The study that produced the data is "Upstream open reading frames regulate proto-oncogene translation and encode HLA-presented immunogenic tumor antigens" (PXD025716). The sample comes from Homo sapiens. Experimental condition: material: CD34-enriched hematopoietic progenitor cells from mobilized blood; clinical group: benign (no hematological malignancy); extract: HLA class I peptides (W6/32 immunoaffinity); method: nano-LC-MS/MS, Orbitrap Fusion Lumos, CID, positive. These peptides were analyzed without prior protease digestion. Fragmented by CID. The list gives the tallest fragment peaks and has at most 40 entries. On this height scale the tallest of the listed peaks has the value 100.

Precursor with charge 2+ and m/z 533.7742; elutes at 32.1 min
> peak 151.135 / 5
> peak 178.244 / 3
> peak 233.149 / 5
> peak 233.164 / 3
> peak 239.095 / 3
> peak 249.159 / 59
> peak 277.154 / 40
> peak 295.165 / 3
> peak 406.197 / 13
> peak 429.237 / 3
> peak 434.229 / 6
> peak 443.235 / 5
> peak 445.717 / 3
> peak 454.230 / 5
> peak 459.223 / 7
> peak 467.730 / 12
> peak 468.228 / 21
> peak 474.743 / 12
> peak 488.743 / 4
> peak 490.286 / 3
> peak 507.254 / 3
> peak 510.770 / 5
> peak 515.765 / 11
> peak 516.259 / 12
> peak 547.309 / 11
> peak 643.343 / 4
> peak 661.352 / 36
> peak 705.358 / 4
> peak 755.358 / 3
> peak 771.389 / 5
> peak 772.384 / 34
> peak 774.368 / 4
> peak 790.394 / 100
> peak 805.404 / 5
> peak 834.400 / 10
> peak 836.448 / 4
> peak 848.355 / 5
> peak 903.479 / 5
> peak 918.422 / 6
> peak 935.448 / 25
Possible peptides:
#1 YLENGKETL (0.99)
Modified residues: none
Formula: C47H75N11O17
Precursor error: -0.4 ppm
Backbone bonds with an ion: 8 of 8
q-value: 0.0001
Measured neutral mass: 1065.534 Da
Order taken from the database: none
Peaks accounted for:
y2 233.15
y4 490.29
y5 547.31
y6 661.35
y7 790.39
y8 903.48
b2 277.15
b3 406.20
b6 705.36
b7 834.40
b8 935.45
b8++ 468.23
y6-H2O 643.34
y7-H2O 772.38
y8-H2O++ 443.24
b8-NH3 918.42
b8-H2O++ 459.22
a2 249.16